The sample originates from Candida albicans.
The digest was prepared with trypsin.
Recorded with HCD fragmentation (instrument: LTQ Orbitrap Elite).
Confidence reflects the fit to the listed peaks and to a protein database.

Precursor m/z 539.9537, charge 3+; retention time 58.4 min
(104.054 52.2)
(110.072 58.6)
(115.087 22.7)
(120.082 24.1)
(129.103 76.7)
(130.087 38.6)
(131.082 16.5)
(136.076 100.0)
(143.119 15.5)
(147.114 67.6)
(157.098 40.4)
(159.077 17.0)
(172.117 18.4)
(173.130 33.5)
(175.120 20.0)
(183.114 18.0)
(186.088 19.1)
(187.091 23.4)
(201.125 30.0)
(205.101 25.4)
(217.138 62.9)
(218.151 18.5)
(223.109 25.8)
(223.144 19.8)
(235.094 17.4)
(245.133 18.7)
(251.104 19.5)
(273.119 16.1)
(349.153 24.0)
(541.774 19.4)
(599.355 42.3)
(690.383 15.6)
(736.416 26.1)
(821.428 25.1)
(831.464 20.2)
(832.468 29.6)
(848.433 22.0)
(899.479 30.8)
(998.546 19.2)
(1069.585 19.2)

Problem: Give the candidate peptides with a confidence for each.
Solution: ISANYAVYHGPQGLK
Confidence in the match: secure
Other candidates: none

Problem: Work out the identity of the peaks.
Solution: H immonium = 110.072; y1-H2O = 129.103; y1-NH3 = 130.087; internal-SA-CO = 131.082; Y immonium = 136.076; y1 = 147.114; internal-SA = 159.077; a2 = 173.130; b2-H2O = 183.114; internal-AN = 186.088; b2 = 201.125; y4^2 = 223.144; internal-SAN = 273.119; internal-ANY = 349.153; y6 = 599.355; y7 = 736.416; y8 = 899.479; y9 = 998.546; y10 = 1069.585

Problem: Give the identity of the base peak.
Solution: Peak at m/z 136.076, assigned Y immonium: the immonium ion of tyrosine.